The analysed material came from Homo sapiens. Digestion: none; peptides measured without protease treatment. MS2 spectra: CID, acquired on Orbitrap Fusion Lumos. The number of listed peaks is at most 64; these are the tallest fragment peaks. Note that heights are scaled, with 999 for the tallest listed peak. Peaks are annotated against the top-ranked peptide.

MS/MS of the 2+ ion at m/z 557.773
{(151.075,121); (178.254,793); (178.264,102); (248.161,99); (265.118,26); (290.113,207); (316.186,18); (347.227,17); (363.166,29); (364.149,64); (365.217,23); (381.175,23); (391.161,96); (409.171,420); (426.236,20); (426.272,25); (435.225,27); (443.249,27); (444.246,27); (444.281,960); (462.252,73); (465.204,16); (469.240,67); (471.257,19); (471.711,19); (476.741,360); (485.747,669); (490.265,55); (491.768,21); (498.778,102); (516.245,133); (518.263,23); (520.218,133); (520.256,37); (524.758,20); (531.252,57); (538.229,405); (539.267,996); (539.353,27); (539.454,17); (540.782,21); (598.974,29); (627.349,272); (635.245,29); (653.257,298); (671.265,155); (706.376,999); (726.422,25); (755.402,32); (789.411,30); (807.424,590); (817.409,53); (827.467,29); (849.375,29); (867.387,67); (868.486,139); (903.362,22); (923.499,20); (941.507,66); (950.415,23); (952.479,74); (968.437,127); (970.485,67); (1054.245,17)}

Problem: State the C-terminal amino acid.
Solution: K (lysine).

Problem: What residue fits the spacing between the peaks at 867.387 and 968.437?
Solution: It works out to 101.050, which fits threonine (T) (residue mass 101.048).

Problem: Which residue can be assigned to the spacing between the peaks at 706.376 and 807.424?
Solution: The residue mass of threonine (T) is 101.048, which matches the gap of 101.048.

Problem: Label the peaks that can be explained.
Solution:
| m/z | ion |
|---|---|
| 248.161 | y2 |
| 347.227 | y3 |
| 444.281 | y4 |
| 706.376 | y6 |
| 807.424 | y7 |
| 970.485 | y8 |
| 485.747 | y8(2+) |
| 409.171 | b4 |
| 671.265 | b6 |
| 867.387 | b8 |
| 968.437 | b9 |
| 426.272 | y4-H2O |
| 789.411 | y7-H2O |
| 952.479 | y8-H2O |
| 476.741 | y8-H2O(2+) |
| 520.256 | y9-H2O(2+) |
| 290.113 | b3-H2O |
| 391.161 | b4-H2O |
| 538.229 | b5-H2O |
| 653.257 | b6-H2O |
| 849.375 | b8-H2O |
| 950.415 | b9-H2O |
| 381.175 | a4 |
| 265.118 | internal YT |
| 364.149 | internal TFD |

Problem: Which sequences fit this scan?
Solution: GSYTFDPVTK
Certainty: firm, 99%
Likely interfering peptide: ATNTVYVFAK, charge 2, m/z 557.30; its peaks: y3 365.217, y5 627.349, y6 726.422, y7 827.467, y8 941.507